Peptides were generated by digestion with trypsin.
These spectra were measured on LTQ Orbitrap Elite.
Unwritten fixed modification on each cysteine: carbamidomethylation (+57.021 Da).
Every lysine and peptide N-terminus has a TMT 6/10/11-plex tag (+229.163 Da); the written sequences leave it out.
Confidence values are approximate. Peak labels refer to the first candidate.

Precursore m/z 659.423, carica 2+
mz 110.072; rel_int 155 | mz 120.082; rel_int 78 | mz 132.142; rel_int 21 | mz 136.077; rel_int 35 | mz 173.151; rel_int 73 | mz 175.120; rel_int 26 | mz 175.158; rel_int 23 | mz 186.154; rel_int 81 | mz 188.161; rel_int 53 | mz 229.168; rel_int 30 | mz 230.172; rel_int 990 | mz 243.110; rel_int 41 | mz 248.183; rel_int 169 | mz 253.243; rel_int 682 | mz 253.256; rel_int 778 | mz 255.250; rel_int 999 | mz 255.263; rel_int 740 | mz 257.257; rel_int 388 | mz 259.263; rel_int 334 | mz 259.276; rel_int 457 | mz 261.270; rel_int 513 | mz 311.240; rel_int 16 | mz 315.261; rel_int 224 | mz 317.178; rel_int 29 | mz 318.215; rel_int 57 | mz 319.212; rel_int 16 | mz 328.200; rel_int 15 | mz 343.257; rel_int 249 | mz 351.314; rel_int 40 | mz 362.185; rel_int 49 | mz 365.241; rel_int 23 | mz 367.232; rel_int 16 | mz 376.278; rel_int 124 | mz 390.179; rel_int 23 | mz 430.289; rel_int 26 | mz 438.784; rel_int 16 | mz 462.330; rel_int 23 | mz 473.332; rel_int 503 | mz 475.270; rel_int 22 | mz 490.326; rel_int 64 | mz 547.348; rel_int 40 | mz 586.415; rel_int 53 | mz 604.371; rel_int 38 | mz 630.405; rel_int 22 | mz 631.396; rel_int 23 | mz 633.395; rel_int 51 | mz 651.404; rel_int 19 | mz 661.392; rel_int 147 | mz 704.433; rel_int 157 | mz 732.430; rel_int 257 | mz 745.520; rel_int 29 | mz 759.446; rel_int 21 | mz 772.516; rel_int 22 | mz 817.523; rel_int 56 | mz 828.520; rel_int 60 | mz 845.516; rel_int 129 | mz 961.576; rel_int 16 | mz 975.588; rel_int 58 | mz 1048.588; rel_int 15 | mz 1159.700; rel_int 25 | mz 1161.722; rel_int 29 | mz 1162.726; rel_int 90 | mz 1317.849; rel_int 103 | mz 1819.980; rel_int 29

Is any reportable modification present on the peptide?
Negative.

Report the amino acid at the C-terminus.
The residue is lysine (K).

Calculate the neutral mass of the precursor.
Computed: 1316.831 Da. Method: (m/z − 1.00728) × 2.

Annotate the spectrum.
376.278 → y_1
473.332 → y_2
586.415 → y_3
828.520 → y_7
975.588 → y_8
343.257 → b_1
490.326 → b_2
547.348 → b_3
604.371 → b_4
661.392 → b_5
732.430 → b_6
845.516 → b_7
315.261 → a_1
462.330 → a_2
633.395 → a_5
704.433 → a_6
817.523 → a_7
243.110 → GGGA internal
120.082 → Imm-F
230.172 → whole tag

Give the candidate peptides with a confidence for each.
LFGGGALPK
Confidence: almost certain, 99%

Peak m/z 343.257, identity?
The peak at m/z 343.257 is assigned to b_1, which represents the first residue (L), charge 1+.